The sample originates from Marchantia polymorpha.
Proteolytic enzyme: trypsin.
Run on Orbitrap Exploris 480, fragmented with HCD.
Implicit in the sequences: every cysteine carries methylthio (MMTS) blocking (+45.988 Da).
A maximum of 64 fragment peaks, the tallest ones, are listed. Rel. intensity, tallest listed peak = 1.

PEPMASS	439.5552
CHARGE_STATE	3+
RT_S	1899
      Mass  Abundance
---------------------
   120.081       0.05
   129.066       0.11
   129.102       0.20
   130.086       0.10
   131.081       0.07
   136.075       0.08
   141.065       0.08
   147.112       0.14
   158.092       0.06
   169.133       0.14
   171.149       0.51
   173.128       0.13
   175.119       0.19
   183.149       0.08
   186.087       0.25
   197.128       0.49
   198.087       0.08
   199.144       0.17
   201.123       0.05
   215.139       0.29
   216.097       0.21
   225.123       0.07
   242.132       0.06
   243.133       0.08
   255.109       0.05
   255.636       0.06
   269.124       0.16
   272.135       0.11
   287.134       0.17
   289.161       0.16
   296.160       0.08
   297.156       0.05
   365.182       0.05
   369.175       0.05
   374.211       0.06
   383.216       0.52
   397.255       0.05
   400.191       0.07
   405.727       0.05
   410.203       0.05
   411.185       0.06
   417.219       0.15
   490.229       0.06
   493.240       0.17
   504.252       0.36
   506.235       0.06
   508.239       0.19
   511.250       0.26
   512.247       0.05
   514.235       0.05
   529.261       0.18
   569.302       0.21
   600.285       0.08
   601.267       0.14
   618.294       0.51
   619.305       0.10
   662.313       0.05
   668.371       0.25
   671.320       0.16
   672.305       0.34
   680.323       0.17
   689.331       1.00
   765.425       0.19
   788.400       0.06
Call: EIANTVANSQNR (0.99)
Calculated monoisotopic mass: 1315.6480 Da
Mass error: -3.2 ppm
Intensity explained: 55%
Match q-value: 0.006
Measured neutral mass: 1315.644 Da
Stretches of unproven order: E1-I2, A3-T5
Annotation: 689.331 = y6; 618.294 = y5; 504.252 = y4; 672.305 = y6-NH3; 215.139 = a2; 511.250 = b5-H2O; 186.087 = AN internal; 216.097 = NT internal; 175.119 = y1; 529.261 = b5; 287.134 = ANT internal; 493.240 = y9-H2O++; 289.161 = y2; 671.320 = y6-H2O; 269.124 = ANT-H2O internal; 417.219 = y3; 601.267 = y5-NH3; 173.128 = TV-CO internal; 272.135 = y2-NH3; 600.285 = y5-H2O; 296.160 = b3-H2O; 198.087 = NT-H2O internal; 243.133 = b2; 225.123 = b2-H2O; 400.191 = y3-NH3; 158.092 = y1-NH3; 411.185 = b4-NH3; 788.400 = y7; 410.203 = b4-H2O; 201.123 = TV internal